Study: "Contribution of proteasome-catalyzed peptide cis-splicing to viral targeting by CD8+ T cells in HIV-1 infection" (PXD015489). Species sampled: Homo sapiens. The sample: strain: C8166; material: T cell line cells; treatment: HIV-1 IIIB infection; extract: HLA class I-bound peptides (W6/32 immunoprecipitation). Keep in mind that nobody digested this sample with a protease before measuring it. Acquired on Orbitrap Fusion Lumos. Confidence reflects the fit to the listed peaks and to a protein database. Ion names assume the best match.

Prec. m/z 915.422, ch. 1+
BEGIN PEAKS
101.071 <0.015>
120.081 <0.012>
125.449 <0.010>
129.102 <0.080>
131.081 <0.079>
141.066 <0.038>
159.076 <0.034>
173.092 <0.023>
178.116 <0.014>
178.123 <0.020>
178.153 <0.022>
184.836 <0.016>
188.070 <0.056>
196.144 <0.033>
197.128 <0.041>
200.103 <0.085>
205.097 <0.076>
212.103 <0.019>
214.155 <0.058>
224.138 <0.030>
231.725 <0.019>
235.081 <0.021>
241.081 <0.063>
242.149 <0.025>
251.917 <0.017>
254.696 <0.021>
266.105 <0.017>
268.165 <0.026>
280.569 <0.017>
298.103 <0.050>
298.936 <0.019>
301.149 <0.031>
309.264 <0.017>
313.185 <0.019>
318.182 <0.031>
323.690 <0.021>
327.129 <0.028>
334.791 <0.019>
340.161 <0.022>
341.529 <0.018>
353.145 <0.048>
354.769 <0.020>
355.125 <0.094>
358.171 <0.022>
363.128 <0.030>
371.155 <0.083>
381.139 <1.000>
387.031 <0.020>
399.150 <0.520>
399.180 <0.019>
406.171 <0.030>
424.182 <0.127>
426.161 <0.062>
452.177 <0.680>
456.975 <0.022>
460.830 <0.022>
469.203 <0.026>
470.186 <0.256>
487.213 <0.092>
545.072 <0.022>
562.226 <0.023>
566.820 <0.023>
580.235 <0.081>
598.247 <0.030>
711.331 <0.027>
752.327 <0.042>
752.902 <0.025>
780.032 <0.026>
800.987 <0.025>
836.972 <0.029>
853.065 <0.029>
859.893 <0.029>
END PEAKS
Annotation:
101.071 → immonium Q
131.081 → int. GT-CO
141.066 → int. GT-H2O
159.076 → int. GT
173.092 → int. TA
200.103 → int. AQ
205.097 → y1
214.155 → int. QI-CO
241.081 → b2
242.149 → int. QI
298.103 → b3
301.149 → int. TAQ
313.185 → int. AQI
318.182 → y2
358.171 → int. GTAQ
371.155 → a4
381.139 → b4-H2O
399.150 → b4
452.177 → b5-H2O
470.186 → b5
580.235 → b6-H2O
598.247 → b6
711.331 → b7
Top candidate: [Gln->pyro-Glu]-QEGTAQIW
Certainty: secure, 99%
Other candidates: n/a
Matched intensity: 69%
Cleavages seen: 6 of 7
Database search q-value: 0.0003
Protein match: Regulator of G-protein signaling 12 (RGS12, O14924)
Position in protein: 1310-1317
Residues whose order the peaks leave open: Q1-E2